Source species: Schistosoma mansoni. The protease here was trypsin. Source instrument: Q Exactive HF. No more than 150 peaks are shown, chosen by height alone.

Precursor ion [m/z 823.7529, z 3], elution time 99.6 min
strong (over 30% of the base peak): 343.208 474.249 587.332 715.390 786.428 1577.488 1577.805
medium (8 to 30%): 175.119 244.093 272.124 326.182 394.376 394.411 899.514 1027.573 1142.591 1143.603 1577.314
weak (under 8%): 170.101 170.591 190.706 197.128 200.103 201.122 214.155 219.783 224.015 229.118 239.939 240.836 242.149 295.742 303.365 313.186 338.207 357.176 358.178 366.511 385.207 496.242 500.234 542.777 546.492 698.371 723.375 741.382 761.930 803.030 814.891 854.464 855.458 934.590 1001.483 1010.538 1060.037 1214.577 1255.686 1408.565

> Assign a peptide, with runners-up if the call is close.
GVDLDQLLDMNLDQIAQLMPAR
ID confidence: 99%

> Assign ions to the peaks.
175.119 y1; 200.103 internal-AQ; 214.155 internal-QL-28; 229.118 y4-17^2; 242.149 internal-QL; 244.093 internal-DQ; 272.124 b3; 313.186 internal-QIA; 326.182 y3-17; 343.208 y3; 357.176 internal-LDQ; 358.178 internal-LDQ isotope; 385.207 b4; 474.249 y4; 500.234 b5; 587.332 y5; 698.371 y6-17; 715.390 y6; 741.382 b7; 786.428 y7; 854.464 b8; 899.514 y8; 1010.538 y9-17; 1027.573 y9; 1142.591 y10; 1143.603 y10 isotope; 1214.577 b11; 1255.686 y11